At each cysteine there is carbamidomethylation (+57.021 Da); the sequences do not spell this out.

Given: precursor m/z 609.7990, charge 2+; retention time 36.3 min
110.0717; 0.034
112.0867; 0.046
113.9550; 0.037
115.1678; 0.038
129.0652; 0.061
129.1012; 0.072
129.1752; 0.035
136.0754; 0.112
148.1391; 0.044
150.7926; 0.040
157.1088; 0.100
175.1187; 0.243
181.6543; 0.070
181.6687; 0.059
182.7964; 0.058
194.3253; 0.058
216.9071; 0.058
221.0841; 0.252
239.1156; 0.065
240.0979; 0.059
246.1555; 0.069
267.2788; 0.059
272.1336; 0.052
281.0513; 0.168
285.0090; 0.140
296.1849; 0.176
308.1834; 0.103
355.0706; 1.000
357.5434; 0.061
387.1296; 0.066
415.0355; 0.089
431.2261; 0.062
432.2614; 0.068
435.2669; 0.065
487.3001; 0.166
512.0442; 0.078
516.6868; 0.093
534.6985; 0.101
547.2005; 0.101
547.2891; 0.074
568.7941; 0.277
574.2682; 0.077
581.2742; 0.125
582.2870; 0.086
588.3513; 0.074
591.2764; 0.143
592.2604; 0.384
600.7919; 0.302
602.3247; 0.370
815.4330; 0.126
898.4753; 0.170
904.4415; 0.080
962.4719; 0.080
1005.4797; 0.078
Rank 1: QQM[Oxidation]NVDLQAR - 0.99
Chemical formula: C48H83N17O18S
Explained intensity: 28%
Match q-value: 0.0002
Protein: Uncharacterized protein Rv2297 (Rv2297, P9WLD9)
Measured neutral mass: 1217.583 Da
Peak labels: 175.1187 is y1, 246.1555 is y2, 487.3001 is y4, 602.3247 is y5, 815.4330 is y7, 962.4719 is y8, 157.1088 is y1-H2O, 898.4753 is y8-CH4SO, 239.1156 is b2-H2O, 240.0979 is b2-NH3, 387.1296 is b3-NH3, 600.7919 is prec-H2O^2+, 112.0867 is imm(R-NH3)

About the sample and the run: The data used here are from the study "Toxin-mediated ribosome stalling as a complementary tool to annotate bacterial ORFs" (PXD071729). This sample is of Mycobacterium tuberculosis H37Rv origin. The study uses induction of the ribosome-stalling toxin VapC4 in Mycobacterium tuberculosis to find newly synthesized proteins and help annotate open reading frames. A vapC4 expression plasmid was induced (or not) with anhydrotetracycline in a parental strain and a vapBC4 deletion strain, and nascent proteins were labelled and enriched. The peptides result from digestion with trypsin. The mass spectrometer was Orbitrap Eclipse.